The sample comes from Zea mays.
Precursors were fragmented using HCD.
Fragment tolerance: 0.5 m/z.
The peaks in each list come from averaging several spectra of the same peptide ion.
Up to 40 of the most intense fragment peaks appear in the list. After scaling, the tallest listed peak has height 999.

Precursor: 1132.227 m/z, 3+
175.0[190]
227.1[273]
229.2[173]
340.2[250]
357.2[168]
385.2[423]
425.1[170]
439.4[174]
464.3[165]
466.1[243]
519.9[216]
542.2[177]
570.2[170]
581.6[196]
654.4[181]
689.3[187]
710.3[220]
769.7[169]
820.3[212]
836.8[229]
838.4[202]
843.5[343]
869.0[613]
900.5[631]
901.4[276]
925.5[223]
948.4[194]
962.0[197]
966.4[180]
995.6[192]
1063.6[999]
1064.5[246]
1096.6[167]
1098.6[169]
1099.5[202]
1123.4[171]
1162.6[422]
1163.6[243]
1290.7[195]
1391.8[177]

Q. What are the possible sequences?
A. EQPELLQQFGM(ox)DLLPTM(ox)TQVYGSSVNAPIR - 99%

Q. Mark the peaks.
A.
ion	m/z
y1	175.0
y3	385.2
b4-H2O	466.1
y5	570.2
b6	710.3
y15++ or b7-H2O	820.3
b7	838.4
y8	843.5
y16++	869.0
y9	900.5
y9 iso1	901.4
y17++	925.5
b8-H2O	948.4
b8	966.4
y10	1063.6
y10 iso1	1064.5
y11	1162.6
y11 iso1	1163.6
y12	1290.7
y13	1391.8

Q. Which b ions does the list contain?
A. b6, b7 and b8.

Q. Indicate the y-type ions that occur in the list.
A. y1, y3, y5, y8, y9, y10, y11, y12, y13, y16 and y17.

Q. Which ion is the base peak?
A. m/z 1063.6 represents y10, namely the last 10 residues (YGSSVNAPIR), charge 1+.

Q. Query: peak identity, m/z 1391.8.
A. The signal at m/z 1391.8 is annotated y13: the last 13 residues (TQVYGSSVNAPIR), charge 1+.